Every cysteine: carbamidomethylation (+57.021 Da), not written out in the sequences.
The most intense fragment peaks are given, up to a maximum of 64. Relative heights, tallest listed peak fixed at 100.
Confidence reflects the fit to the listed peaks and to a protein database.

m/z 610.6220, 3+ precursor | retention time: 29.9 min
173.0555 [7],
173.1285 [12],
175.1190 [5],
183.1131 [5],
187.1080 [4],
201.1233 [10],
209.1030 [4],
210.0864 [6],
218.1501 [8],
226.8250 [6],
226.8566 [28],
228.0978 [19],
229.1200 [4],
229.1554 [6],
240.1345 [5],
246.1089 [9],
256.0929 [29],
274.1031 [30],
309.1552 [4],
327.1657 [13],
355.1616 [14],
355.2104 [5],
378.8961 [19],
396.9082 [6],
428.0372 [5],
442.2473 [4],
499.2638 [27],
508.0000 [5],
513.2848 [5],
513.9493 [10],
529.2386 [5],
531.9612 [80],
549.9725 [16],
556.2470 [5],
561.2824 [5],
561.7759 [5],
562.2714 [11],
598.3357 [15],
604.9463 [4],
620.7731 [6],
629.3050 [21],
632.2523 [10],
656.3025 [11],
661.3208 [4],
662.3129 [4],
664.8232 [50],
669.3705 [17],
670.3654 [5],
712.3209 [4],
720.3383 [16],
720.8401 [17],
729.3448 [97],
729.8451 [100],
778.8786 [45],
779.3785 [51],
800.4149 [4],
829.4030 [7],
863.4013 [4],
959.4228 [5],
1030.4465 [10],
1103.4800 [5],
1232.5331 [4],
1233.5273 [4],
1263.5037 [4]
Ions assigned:
ion	m/z
y2+ +AK	218.1501
y3+ +H	355.2104
y4+ +S	442.2473
y5+ +G	499.2638
y6+ +V	598.3357
y7+ +A	669.3705
y8+ +M	800.4149
y12++	629.3050
y13++ +A	664.8232
y14++ +E	729.3448
y15++ +V	778.8786
y16++ +T	829.4030
b2+ +DG	173.0555
b3+ +T	274.1031
b10+	1030.4465
b12+ +MA	1232.5331
y2-NH3+	201.1233
y14-H2O++	720.3383
y14-NH3++	720.8401
b3-H2O+	256.0929
b4-H2O+	355.1616
a3+	246.1089
prec-NH3+++	604.9463
int. HA	209.1030
int. VE	229.1200
y14++ iso1	729.8451
y15++ iso1	779.3785
b12+ iso1	1233.5273
Candidates, best first:
1. DGTVEAGRDEMAVGSHAK (99%)
Elemental formula: C73H120N24O29S
Precursor mass error: +3.7 ppm
Matched intensity: 64%
Bonds covered: 12 of 17
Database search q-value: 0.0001
Precursor neutral mass: 1828.844 Da

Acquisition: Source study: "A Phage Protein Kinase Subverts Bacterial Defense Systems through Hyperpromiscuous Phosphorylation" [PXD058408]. The sample analysed here came from Escherichia coli. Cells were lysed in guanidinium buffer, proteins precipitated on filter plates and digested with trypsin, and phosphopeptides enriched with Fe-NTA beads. Proteins were proteolysed with trypsin. Fragmentation = HCD.